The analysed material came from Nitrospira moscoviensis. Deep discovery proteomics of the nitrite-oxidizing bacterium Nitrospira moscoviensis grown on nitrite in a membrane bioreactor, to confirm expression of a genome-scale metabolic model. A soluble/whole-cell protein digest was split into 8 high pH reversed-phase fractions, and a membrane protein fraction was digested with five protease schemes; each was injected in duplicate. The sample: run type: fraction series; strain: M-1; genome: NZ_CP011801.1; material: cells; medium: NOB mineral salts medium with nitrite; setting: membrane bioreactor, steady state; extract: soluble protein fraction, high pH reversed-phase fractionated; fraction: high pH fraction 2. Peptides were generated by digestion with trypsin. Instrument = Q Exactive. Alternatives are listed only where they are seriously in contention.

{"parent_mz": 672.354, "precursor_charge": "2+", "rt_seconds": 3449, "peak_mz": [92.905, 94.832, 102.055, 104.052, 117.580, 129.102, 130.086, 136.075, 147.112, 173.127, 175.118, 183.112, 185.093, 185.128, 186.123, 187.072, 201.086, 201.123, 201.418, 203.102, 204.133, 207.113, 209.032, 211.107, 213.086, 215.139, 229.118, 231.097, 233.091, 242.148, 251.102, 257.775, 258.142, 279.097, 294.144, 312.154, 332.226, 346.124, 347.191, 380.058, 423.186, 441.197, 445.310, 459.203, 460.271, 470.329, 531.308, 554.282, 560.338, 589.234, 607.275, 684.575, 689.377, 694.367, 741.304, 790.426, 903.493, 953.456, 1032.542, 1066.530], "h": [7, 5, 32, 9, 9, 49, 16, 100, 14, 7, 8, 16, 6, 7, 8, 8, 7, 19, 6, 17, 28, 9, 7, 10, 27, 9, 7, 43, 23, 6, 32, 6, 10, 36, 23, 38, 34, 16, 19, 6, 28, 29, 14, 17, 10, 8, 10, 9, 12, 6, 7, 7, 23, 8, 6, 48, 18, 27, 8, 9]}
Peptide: [Gln->pyro-Glu]-QVTELTEDIKGK (99%)
Intensity explained: 45%
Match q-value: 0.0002
From protein: Hypoxanthine phosphoribosyltransferase (hpt, A0A0K2GBF0)
Protein positions: 81-92
Stretches of unproven order: Q1-V2
Fragment matches: 147.112 = y1, 204.133 = y2, 332.226 = y3, 445.310 = y4, 560.338 = y5, 689.377 = y6, 790.426 = y7, 1032.542 = y9, 211.107 = b2, 312.154 = b3, 441.197 = b4, 554.282 = b5, 129.102 = y1-H2O, 130.086 = y1-NH3, 186.123 = y2-H2O, 294.144 = b3-H2O, 423.186 = b4-H2O, 183.112 = a2, 346.124 = TED internal, 459.203 = LTED internal, 102.055 = E immonium
Further peaks fit a co-eluting peptide: YDLGSDYALAEK, 2+, precursor 672.82. Ions: 279.097 = b2, 347.191 = y3, 460.271 = y4, 531.308 = y5, 953.456 = y9, 1066.530 = y10